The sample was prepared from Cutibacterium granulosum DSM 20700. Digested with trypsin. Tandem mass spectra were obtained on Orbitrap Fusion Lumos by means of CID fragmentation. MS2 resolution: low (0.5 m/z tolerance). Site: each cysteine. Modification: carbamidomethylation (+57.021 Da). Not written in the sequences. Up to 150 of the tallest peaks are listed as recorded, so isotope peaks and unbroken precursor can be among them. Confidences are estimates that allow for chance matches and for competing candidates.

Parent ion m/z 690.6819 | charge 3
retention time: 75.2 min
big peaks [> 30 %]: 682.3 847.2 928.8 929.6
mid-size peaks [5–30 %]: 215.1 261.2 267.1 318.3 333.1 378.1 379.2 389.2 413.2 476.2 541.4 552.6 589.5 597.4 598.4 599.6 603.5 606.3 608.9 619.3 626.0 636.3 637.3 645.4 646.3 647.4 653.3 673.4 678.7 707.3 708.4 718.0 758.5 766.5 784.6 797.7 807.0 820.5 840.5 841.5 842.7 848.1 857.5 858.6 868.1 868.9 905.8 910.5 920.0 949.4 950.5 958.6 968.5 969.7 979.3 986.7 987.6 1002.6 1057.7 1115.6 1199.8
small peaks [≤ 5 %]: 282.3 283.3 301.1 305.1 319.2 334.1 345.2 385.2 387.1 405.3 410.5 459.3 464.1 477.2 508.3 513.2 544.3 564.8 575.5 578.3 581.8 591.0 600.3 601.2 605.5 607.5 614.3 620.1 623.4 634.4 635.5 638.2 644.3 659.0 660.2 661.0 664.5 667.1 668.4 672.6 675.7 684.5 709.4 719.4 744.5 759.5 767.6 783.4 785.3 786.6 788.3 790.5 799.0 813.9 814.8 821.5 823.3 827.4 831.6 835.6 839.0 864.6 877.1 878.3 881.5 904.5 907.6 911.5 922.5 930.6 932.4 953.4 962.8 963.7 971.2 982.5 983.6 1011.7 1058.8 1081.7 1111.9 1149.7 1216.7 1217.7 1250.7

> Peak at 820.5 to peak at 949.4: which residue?
A difference of 128.9 is observed; it matches glutamate (E), residue mass 129.0.

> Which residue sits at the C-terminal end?
That is lysine (K).

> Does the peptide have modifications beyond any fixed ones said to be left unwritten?
Modifications to report: none.

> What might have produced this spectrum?
DVYPAVLVTYEIACSAGNK
Reliability: 99%

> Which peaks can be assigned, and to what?
215.1 [b2]; 261.2 [y2]; 318.3 [y3]; 378.1 [b3]; 379.2 [b3 M+1]; 389.2 [y4]; 476.2 [y5]; 619.3 [y6-NH3]; 620.1 [y6-NH3 M+1]; 636.3 [y6]; 637.3 [y6 M+1]; 645.4 [b6]; 646.3 [b6 M+1]; 673.4 [b12-H2O++]; 682.3 [b12++]; 707.3 [y7]; 708.4 [y7 M+1]; 718.0 [b13++]; 758.5 [b7]; 759.5 [b7 M+1]; 820.5 [y8]; 821.5 [y8 M+1]; 847.2 [y16++]; 857.5 [b8]; 868.1 [b16-H2O++]; 905.8 [b17++]; 928.8 [y17++]; 949.4 [y9]; 950.5 [y9 M+1]; 1250.7 [b11]